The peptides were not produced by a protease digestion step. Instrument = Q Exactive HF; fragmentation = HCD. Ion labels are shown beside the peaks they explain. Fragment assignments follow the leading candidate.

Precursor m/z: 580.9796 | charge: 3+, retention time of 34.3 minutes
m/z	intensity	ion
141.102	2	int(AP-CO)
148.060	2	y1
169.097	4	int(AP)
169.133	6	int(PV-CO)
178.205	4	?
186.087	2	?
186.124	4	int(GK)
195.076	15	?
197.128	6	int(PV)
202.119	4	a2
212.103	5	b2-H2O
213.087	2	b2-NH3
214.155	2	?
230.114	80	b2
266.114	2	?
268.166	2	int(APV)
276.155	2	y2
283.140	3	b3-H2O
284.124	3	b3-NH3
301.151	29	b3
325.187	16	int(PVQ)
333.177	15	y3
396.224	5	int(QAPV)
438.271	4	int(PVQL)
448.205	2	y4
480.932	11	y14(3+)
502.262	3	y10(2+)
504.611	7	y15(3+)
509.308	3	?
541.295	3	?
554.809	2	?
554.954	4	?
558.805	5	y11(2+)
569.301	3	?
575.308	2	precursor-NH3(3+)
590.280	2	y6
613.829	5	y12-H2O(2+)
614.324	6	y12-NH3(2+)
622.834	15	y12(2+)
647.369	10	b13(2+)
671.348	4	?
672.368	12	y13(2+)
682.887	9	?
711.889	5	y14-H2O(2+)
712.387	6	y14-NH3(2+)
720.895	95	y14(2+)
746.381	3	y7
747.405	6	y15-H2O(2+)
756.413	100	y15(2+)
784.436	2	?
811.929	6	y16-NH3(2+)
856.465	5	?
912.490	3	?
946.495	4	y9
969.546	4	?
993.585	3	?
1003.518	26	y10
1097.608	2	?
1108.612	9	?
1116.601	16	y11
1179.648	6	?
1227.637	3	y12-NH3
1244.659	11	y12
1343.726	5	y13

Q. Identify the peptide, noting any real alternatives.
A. TQAPVQLGSLRAADGKE
ID confidence: secure, 99%